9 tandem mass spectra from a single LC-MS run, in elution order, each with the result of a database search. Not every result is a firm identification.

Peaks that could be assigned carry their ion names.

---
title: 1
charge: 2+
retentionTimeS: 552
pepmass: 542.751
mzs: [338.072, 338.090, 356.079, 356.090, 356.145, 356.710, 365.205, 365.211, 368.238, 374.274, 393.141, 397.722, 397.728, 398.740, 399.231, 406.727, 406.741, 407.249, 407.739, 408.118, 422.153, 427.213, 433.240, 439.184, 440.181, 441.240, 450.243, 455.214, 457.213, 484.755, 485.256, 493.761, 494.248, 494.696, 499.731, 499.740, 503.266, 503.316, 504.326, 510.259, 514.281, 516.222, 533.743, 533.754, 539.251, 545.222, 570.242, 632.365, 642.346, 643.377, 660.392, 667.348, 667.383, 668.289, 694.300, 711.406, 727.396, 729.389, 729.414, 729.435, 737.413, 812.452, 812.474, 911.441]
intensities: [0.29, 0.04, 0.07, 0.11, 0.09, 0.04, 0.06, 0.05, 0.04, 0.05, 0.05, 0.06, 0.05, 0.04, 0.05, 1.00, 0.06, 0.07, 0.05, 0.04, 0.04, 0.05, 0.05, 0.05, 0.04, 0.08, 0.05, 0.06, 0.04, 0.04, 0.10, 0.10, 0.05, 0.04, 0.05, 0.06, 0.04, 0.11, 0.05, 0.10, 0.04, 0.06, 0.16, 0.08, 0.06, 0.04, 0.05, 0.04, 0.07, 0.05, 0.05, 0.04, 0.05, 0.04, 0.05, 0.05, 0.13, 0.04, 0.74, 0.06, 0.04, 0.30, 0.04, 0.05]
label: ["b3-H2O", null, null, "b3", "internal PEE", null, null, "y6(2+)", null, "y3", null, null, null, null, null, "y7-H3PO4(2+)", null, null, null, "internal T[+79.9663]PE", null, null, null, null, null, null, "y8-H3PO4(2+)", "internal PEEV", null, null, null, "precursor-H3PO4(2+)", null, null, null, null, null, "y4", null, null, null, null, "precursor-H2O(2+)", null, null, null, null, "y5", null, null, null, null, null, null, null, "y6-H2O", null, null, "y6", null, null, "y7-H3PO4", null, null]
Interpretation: SST[+79.9663]PEEVKK, fairly confident
Precursor neutral mass: 1083.487 Da | Stretches of unproven order: S1-T3, V7-K9

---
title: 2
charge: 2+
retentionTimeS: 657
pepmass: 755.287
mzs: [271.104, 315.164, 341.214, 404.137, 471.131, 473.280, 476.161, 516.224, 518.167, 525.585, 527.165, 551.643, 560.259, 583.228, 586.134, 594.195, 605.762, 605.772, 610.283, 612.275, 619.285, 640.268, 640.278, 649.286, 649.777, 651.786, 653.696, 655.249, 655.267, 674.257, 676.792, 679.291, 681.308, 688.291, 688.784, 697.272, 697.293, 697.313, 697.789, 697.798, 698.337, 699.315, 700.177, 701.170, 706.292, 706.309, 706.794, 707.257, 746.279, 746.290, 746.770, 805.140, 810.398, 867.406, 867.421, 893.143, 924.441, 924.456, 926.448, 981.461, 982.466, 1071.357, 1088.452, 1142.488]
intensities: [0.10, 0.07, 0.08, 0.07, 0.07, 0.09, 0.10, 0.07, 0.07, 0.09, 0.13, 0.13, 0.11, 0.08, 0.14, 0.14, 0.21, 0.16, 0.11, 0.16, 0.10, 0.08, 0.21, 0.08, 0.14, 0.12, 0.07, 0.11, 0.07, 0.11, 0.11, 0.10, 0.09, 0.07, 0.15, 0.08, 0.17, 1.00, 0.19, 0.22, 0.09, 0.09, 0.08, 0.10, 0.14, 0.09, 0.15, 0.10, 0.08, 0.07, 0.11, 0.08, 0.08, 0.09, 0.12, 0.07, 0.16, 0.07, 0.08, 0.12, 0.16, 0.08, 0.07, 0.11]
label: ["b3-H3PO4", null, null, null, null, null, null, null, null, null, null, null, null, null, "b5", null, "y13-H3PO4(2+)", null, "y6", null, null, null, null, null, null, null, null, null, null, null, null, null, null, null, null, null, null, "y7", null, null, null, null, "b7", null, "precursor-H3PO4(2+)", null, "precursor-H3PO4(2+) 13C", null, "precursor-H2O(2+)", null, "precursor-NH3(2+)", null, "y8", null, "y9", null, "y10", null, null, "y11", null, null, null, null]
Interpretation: NSS[+79.9663]C[+57.0215]GGGISSSSSSR, leaning; else NS[+79.9663]SC[+57.0215]GGGISSSSSSR, doubtful
Too few site-determining ions to place the modification firmly.
Precursor neutral mass: 1508.559 Da

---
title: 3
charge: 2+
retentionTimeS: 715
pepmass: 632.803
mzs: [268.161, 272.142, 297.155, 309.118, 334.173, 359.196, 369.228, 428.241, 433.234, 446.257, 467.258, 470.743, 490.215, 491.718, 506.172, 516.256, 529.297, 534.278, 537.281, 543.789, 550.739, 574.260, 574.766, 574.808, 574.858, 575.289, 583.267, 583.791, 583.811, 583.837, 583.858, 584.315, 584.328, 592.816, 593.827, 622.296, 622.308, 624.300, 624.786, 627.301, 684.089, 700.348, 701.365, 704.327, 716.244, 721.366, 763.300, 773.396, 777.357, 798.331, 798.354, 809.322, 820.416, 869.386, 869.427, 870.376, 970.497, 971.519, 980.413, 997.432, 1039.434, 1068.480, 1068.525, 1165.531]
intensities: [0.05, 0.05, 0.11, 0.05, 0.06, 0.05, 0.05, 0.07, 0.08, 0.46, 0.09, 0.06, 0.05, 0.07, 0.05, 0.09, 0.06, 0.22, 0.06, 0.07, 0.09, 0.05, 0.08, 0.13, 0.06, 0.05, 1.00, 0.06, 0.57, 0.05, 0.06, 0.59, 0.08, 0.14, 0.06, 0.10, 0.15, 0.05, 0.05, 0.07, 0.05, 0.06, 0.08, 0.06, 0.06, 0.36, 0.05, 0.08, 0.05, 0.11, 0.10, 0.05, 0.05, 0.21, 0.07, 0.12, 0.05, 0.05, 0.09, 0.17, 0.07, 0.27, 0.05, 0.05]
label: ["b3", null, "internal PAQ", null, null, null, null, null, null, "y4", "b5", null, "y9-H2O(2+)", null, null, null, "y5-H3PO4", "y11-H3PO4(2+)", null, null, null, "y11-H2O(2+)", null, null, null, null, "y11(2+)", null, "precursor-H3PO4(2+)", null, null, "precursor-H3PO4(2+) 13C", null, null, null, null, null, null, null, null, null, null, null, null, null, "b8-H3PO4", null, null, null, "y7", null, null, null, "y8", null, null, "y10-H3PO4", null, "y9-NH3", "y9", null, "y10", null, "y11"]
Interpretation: VPAQANGT[+79.9663]PTTK, confident
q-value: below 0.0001 | Precursor neutral mass: 1263.591 Da | Stretches of unproven order: N6-T8, P9-K12

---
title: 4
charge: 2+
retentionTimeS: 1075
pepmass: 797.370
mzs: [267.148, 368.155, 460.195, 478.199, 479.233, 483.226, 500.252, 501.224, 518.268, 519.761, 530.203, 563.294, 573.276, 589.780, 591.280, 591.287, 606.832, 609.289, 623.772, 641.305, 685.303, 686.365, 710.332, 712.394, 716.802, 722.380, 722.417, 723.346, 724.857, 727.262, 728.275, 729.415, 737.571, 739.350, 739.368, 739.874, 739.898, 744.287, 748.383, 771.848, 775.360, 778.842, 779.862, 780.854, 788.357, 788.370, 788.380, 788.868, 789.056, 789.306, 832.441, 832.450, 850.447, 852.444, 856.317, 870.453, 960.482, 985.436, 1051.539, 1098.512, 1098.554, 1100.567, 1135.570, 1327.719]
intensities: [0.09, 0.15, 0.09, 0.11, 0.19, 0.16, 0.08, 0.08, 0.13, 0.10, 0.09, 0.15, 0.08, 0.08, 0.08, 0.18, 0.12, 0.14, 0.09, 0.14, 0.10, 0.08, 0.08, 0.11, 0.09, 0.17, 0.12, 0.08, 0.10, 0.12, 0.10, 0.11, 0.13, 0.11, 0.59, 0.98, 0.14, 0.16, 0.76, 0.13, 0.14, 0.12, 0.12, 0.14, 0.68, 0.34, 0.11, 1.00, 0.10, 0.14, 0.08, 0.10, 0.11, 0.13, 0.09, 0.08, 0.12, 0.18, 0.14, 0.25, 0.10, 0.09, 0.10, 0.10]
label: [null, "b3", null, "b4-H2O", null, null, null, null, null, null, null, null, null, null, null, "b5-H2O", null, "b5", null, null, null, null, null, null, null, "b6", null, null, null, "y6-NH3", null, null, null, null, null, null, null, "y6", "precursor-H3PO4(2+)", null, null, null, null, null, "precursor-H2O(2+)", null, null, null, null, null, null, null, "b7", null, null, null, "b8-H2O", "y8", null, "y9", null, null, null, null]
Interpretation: EHTQLLQQSS[+79.9663]SQK, tentative; else EHTQLLQQSSS[+79.9663]QK, doubtful; else EHTQLLQQS[+79.9663]SSQK, doubtful
Too few site-determining ions to place the modification firmly.
Precursor neutral mass: 1592.725 Da

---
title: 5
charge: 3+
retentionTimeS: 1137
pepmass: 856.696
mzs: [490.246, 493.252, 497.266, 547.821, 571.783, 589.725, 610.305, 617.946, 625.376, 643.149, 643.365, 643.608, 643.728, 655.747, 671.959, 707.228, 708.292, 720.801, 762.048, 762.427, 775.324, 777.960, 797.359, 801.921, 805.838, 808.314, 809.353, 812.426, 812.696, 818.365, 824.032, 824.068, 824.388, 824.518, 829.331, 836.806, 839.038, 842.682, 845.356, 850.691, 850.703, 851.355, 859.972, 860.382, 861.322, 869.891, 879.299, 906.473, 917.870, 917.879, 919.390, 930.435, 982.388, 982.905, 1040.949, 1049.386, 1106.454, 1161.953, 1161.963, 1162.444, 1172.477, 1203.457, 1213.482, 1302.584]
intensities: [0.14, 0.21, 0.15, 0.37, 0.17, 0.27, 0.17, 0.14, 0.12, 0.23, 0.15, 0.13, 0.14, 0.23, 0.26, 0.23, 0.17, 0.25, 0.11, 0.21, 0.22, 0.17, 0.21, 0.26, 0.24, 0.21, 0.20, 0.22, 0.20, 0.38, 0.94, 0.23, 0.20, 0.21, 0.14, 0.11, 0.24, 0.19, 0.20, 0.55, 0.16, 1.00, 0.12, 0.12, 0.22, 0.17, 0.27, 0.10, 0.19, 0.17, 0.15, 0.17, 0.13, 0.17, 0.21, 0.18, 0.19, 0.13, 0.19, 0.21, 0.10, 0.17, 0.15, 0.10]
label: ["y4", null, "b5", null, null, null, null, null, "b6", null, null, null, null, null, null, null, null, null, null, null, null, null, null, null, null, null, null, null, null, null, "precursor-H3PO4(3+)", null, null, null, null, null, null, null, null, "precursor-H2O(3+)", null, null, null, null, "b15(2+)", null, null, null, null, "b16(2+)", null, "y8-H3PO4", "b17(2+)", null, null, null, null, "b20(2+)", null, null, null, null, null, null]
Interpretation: KPDGVKESTESS[+79.9663]NTT[+79.9663]IEDEDVK, doubtful; else KPDGVKESTES[+79.9663]SNTT[+79.9663]IEDEDVK, doubtful; else KPDGVKESTESSNT[+79.9663]T[+79.9663]IEDEDVK, doubtful; else KPDGVKES[+79.9663]TESSNTT[+79.9663]IEDEDVK, doubtful
Too few site-determining ions to place the modification firmly.
Precursor neutral mass: 2567.066 Da

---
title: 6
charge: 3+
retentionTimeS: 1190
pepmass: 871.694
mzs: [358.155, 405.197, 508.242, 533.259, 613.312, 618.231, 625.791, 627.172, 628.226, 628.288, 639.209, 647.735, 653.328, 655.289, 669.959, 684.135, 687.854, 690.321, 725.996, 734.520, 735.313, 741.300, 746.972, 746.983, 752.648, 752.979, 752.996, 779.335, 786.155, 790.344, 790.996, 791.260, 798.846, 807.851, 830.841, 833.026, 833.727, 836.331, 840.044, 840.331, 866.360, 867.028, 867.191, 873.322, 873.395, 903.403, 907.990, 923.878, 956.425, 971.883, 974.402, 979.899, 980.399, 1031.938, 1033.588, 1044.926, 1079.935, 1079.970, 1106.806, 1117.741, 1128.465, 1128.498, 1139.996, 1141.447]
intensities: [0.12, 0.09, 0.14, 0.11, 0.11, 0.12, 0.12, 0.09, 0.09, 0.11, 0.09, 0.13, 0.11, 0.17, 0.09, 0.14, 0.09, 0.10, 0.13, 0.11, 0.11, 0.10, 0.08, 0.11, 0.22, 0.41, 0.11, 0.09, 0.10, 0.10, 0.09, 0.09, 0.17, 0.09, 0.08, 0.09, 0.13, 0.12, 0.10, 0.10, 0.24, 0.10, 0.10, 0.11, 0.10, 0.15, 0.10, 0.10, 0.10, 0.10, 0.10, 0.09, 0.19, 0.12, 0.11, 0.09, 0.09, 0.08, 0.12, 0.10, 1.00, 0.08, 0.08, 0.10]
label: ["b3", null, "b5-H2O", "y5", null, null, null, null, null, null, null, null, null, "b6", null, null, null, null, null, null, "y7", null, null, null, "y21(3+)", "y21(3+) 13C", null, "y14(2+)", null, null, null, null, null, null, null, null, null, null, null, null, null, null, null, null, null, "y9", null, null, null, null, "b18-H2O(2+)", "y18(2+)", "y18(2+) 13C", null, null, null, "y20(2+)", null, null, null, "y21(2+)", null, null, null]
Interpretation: EDLPAENGETKTEES[+79.9663]PASDEAGEK, fairly confident
Precursor neutral mass: 2612.060 Da | Stretches of unproven order: E1-L3, A5-E6, N7-T10, K11-S15, P16-A17, S18-D19, E20-K24

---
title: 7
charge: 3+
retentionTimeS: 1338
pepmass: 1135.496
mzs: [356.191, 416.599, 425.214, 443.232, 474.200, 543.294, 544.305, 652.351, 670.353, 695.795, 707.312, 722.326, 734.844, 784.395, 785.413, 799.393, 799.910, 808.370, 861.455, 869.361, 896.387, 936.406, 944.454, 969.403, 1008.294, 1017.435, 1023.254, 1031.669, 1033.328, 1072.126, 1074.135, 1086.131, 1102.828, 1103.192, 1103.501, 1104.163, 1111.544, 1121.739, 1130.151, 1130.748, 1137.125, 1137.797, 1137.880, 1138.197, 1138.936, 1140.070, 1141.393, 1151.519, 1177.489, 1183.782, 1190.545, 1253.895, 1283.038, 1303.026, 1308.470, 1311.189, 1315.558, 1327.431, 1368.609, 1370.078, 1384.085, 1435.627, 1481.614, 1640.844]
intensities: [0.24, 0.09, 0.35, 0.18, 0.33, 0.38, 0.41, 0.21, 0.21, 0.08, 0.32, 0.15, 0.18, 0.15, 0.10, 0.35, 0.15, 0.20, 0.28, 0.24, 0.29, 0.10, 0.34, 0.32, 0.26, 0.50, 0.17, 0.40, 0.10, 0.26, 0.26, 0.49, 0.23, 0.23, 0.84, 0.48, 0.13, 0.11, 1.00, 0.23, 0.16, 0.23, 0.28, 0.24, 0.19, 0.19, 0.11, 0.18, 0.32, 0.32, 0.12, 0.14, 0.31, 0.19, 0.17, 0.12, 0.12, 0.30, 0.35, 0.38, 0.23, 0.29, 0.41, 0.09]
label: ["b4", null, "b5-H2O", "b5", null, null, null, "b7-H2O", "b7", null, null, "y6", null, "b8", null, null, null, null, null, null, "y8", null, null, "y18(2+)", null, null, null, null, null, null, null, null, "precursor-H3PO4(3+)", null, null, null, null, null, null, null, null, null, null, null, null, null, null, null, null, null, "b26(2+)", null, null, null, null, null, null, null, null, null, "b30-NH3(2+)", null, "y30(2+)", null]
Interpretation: NAVASVQNGPGGGPSSSSIGSASKS[+79.9663]DESSTEETDK, doubtful; else NAVASVQNGPGGGPSSSSIGSAS[+79.9663]KSDESSTEETDK, doubtful; else NAVASVQNGPGGGPSSSSIGS[+79.9663]ASKSDESSTEETDK, doubtful; else NAVASVQNGPGGGPSSSS[+79.9663]IGSASKSDESSTEETDK, doubtful
Too few site-determining ions to place the modification firmly.
Precursor neutral mass: 3403.466 Da

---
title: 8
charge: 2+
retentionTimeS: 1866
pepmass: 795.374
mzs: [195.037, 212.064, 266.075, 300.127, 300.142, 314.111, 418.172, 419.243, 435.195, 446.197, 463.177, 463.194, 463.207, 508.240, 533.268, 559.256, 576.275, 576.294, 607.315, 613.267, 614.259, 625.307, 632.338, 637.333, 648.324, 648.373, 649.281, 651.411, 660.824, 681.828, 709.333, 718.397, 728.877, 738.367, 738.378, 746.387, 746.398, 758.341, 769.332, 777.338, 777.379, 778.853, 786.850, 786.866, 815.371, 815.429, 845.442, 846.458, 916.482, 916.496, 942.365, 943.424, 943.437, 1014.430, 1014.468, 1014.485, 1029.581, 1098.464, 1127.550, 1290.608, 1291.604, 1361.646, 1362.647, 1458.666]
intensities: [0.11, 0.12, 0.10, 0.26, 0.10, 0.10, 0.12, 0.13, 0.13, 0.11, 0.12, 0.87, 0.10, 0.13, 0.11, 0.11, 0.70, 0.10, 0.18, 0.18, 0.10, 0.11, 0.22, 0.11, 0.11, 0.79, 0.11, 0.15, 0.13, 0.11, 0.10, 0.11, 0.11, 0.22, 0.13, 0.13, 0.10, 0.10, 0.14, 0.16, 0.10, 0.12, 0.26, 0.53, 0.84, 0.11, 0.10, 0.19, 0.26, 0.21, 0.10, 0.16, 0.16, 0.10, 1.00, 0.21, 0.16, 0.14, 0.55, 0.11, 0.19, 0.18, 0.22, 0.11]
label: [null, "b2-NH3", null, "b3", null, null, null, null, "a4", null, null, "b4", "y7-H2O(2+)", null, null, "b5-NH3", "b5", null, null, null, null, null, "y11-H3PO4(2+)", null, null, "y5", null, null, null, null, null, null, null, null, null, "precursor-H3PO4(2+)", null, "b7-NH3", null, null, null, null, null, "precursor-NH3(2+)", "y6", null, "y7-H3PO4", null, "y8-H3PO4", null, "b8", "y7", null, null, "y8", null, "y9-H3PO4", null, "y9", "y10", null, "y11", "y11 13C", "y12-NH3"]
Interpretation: NNAYLAQS[+79.9663]PQLYK, fairly confident
Precursor neutral mass: 1588.733 Da | Stretches of unproven order: P9-K13

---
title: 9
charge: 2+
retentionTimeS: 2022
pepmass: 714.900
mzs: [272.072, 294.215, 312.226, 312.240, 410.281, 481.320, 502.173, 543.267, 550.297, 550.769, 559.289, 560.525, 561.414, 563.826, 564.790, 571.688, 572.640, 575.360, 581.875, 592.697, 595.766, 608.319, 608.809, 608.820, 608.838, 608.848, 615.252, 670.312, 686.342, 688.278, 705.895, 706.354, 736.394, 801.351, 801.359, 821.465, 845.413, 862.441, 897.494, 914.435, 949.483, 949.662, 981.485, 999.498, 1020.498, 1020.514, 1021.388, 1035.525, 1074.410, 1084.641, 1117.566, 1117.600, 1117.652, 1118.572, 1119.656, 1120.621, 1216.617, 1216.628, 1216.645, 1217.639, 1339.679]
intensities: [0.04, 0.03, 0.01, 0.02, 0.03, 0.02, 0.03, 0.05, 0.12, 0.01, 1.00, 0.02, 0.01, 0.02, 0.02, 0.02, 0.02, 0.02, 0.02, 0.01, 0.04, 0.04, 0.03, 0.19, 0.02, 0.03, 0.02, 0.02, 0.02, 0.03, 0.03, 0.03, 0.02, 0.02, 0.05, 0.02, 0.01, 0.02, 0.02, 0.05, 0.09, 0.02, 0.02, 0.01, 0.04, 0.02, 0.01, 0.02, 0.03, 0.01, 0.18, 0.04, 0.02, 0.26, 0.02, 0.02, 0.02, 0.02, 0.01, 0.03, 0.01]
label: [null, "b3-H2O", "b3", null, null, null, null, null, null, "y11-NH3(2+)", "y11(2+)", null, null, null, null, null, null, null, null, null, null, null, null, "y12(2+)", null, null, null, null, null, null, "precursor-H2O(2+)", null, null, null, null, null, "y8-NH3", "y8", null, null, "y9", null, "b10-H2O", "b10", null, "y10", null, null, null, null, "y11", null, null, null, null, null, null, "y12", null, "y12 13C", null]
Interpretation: LVVPASQC[+57.0215]GSLIGK, fairly confident
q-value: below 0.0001 | Precursor neutral mass: 1427.785 Da | Stretches of unproven order: L1-V2, Q7-S10, L11-K14

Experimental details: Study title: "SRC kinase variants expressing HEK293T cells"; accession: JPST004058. Organism: Homo sapiens. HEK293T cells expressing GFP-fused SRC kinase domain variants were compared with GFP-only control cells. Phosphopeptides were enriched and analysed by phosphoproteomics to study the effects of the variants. The protease here was trypsin.